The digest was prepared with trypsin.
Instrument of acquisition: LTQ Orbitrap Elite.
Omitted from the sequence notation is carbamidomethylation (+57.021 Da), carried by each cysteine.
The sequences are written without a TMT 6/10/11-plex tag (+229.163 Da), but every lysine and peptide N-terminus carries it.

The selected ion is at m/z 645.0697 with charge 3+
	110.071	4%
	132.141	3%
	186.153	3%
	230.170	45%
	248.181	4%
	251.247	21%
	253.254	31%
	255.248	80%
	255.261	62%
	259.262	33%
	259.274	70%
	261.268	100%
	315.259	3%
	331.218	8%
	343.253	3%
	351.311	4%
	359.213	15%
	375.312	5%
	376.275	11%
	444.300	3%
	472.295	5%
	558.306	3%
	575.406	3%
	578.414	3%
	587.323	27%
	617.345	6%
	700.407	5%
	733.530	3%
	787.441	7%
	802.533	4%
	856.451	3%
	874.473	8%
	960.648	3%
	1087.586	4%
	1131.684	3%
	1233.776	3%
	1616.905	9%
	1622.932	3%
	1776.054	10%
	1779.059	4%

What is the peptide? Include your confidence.
EIDLSSVNLKK
Reliability: 99%
Other contenders: none found

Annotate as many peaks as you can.
tag ion at 230.170, a1 at 331.218, b1 at 359.213, y1 at 376.275, a2 at 444.300, b2 at 472.295, b3 at 587.323, b4 at 700.407, y2 at 733.530, b5 at 787.441, b6-H2O at 856.451, b6 at 874.473, y4 at 960.648, b8 at 1087.586, y7 at 1233.776